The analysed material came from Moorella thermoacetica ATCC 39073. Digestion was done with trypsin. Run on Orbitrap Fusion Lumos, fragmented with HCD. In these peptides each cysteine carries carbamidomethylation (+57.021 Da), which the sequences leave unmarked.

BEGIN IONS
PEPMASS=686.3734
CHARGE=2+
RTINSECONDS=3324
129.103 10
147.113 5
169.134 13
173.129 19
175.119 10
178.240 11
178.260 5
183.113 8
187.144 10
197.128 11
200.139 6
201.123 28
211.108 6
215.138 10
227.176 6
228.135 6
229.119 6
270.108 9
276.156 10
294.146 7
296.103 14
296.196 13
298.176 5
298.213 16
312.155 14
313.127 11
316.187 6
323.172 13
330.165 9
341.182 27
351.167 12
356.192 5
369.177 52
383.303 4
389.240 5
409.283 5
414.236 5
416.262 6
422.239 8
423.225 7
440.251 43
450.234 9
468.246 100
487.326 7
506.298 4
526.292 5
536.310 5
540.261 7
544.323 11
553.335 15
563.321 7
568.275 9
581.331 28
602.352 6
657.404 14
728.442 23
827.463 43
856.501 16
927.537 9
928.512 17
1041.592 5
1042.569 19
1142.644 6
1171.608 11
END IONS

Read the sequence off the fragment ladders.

A neutral mass of 1370.732 Da follows from the precursor at m/z 686.3734 with charge 2+.

With water plus a proton (19.018) as the starting point, the y ladder from the C-terminus reads:
y1 175.119: +156.101 = R
y 416.262: +241.143 = perhaps L/I + Q (order unknown)
y 544.323: +128.061 = Q
y 657.404: +113.081 = L/I
y 728.442: +71.038 = A
y 856.501: +128.059 = Q
y 927.537: +71.036 = A
y 1042.569: +115.032 = D
y 1171.608: +129.039 = E
Subtracting the last y ion from MH+: 200.13 = perhaps L/I + S, or T + V (order unknown)

b series, read from the N-terminus, beginning at a proton (1.007):
b2 201.123: +200.116 = perhaps L/I + S, or T + V (order unknown)
b3 330.165: +129.042 = E

Result: [gap 200.116]EDAQALQ[gap 241.143]R, incomplete where a mass is shown. L stands for leucine or isoleucine, which have the same mass.

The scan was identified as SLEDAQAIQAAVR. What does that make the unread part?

200.116 = SL (calculated 200.116)
241.143 = AAV (calculated 241.143)
Its calculated mass is 1370.715 Da, and the precursor gives 1370.732.

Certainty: strong
Matched peaks:
- 173.129: a2
- 175.119: y1
- 183.113: b2-H2O
- 201.123: b2
- 312.155: b3-H2O
- 330.165: b3
- 416.262: y4
- 544.323: y5
- 657.404: y6
- 728.442: y7
- 856.501: y8
- 927.537: y9
- 1042.569: y10
- 1171.608: y11